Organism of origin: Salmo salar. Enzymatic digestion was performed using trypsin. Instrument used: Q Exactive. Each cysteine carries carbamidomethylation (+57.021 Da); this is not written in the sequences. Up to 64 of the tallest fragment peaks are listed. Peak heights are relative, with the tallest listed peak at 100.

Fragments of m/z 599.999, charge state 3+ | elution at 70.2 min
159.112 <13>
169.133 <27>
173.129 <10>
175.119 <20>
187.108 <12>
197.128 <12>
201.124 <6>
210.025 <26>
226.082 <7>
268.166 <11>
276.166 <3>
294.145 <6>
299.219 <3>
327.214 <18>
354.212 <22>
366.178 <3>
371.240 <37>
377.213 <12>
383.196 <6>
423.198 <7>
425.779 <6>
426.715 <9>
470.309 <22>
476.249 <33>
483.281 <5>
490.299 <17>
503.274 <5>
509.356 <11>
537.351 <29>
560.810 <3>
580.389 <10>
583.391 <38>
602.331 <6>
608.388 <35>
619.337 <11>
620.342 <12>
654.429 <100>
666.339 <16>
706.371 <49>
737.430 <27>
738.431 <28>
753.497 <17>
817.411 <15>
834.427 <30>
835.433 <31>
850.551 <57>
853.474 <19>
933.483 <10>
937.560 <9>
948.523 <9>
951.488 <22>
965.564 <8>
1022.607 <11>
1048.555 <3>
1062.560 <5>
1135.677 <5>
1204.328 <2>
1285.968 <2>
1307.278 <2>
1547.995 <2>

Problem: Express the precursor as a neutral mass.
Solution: The neutral mass is 1796.975 Da, from (m/z − 1.00728) × 3.

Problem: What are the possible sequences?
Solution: RVAPLAENLQSELTTR
Chance of being right: 0.99

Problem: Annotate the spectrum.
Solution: 175.119 -> y1; 268.166 -> VAP internal; 276.166 -> y2; 299.219 -> a3; 327.214 -> b3; 377.213 -> y3; 490.299 -> y4; 509.356 -> a5; 537.351 -> b5; 580.389 -> a6; 608.388 -> b6; 619.337 -> y5; 706.371 -> y6; 737.430 -> b7; 817.411 -> y7-NH3; 834.427 -> y7; 835.433 -> y7 isotope

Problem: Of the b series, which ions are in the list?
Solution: b3, b5, b6 and b7.

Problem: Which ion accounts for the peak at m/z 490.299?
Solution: m/z 490.299 is labelled y4, which refers to the last 4 residues (LTTR), charge 1+.

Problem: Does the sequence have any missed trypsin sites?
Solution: 1 (after R1).